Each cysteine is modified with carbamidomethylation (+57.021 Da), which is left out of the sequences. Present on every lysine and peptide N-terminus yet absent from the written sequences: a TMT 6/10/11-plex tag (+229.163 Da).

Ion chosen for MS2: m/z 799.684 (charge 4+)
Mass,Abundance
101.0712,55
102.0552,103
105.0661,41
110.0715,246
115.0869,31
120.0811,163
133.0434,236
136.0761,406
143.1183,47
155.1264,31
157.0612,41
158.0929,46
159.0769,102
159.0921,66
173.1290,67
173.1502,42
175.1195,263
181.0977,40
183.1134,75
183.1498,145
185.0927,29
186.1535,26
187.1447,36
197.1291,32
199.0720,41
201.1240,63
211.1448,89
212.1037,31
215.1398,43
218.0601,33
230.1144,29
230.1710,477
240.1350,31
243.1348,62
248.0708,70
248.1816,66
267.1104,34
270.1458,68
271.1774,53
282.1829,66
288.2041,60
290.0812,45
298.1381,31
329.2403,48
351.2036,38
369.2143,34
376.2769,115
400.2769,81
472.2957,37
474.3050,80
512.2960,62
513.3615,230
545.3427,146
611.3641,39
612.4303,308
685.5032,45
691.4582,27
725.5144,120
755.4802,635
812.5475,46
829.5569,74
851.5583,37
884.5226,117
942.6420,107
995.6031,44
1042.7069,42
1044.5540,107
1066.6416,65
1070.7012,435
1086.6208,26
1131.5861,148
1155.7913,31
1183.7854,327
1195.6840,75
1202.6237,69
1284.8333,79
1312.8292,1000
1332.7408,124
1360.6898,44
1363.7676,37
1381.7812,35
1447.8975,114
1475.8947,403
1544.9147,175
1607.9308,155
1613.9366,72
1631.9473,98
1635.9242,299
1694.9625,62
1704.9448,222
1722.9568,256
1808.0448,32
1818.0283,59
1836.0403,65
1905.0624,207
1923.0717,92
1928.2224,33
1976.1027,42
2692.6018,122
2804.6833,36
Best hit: LEKLQLEYCSLSAASCEPLASVLR
How sure: confident, 99%
Runners-up: n/a
Modified residues: only the fixed ones | Calculated monoisotopic mass: 3194.7085 Da | Intensity explained: 71% | Organism: Homo sapiens
Matched peaks: immonium Q = 101.0712 | immonium E = 102.0552 | immonium C(cam) = 133.0434 | immonium Y = 136.0761 | y1-NH3 = 158.0929 | SA internal = 159.0769 | SL-CO internal = 173.1290 | y1 = 175.1195 | SL-H2O internal = 183.1134 | PL-CO internal = 183.1498 | SL internal = 201.1240 | PL internal = 211.1448 | SAA-H2O internal = 212.1037 | LE-CO internal = 215.1398 | SAA internal = 230.1144 | whole tag = 230.1710 | LE internal = 243.1348 | CS internal = 248.0708 | y2-NH3 = 271.1774 | PLA internal = 282.1829 | y2 = 288.2041 | CE internal = 290.0812 | PLAS internal = 369.2143 | b2 = 472.2957 | y4 = 474.3050 | y5 = 545.3427 | y7 = 755.4802 | b3 = 829.5569 | y8 = 884.5226 | b4 = 942.6420 | a5 = 1042.7069 | y9 = 1044.5540 | b5 = 1070.7012 | y10 = 1131.5861 | a6 = 1155.7913 | b6 = 1183.7854 | y11 = 1202.6237 | a7 = 1284.8333 | b7 = 1312.8292 | y13 = 1360.6898 | a8 = 1447.8975 | b8 = 1475.8947 | a9 = 1607.9308 | b9 = 1635.9242 | a10 = 1694.9625 | b10-H2O = 1704.9448 | b10 = 1722.9568 | a11 = 1808.0448 | b11-H2O = 1818.0283 | b11 = 1836.0403 | b12-H2O = 1905.0624 | b12 = 1923.0717 | b13-H2O = 1976.1027

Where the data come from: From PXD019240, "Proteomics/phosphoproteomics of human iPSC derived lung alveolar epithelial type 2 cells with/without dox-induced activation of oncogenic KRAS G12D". Derived from Homo sapiens. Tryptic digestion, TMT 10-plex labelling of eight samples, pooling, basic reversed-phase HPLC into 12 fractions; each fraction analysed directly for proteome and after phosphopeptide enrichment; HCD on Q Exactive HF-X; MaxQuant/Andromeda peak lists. The sample: strain: iPSC line with NKX2-1 GFP and SFTPC tdTomato reporters; material: iPSC-derived alveolar epithelial type 2 cells; genotype: doxycycline-inducible KRAS G12D in AAVS1; extract: whole proteome; tmt mix: doxycycline vs vehicle. Proteins were proteolysed with trypsin. Which instrument? Q Exactive HF-X. Peaks come from MaxQuant's processed lists, in which most multiply charged fragments are given as 1+.